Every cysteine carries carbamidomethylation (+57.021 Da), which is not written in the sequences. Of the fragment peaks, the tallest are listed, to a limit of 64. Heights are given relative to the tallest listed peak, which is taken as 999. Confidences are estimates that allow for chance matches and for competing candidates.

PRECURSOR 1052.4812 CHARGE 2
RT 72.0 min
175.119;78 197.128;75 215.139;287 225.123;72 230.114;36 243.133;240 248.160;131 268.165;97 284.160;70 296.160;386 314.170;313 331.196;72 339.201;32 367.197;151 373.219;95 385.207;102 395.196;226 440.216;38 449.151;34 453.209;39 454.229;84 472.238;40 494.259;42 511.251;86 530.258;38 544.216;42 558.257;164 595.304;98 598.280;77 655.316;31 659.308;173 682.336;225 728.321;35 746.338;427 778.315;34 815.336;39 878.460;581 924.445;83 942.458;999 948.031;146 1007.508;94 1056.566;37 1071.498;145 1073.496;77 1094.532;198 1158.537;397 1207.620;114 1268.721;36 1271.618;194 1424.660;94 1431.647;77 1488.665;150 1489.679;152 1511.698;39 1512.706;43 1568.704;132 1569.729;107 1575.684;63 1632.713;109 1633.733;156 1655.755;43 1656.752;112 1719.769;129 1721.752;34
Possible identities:
1) ELAASGSGCLSEPVSTYM[Oxidation]TK (firm, 99%)
Modifications: oxidation on M18; Formula: C87H142N22O34S2; Mass error: -1.0 ppm; Intensity explained: 83%; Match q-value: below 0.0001; Protein: CBS domain protein (SPO2201, Q5LRC8); Protein positions: 60-79; Order not fixed by the main ion series: E1-L2, P13-V14, T19-K20
Ion assignments: PV internal 197.128; a2+ 215.139; b2-H2O+ 225.123; AAS internal 230.114; b2+ 243.133; y2+ 248.160; PVS internal 284.160; b3-H2O+ 296.160; b3+ 314.170; y3-CH4SO+ 331.196; b4-H2O+ 367.197; b4+ 385.207; y3+ 395.196; b5-H2O+ 454.229; b5+ 472.238; y4-CH4SO+ 494.259; b6-H2O+ 511.251; y4+ 558.257; y5-CH4SO+ 595.304; b7-H2O+ 598.280; y5+ 659.308; y6-CH4SO+ 682.336; y6-H2O+ 728.321; y6+ 746.338; b9-H2O+ 815.336; y8-CH4SO+ 878.460; y8-H2O+ 924.445; y8+ 942.458; y9-CH4SO+ 1007.508; y9+ 1071.498; y10-CH4SO+ 1094.532; y10+ 1158.537; y11-CH4SO+ 1207.620; y11+ 1271.618; y13-CH4SO+ 1424.660; y12+ 1431.647; y13+ 1488.665; y13+ M+1 1489.679; y14-CH4SO+ 1511.698; y14-CH4SO+ M+1 1512.706; y14+ 1575.684; y15+ 1632.713; y16-CH4SO+ 1655.755

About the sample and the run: The study's record names Alteromonas macleodii and Ruegeria pomeroyi DSS-3. Sample conditions: strain: DSS-3; material: cells; medium: acetate. Cleaved with trypsin. Spectrometer: Orbitrap Fusion.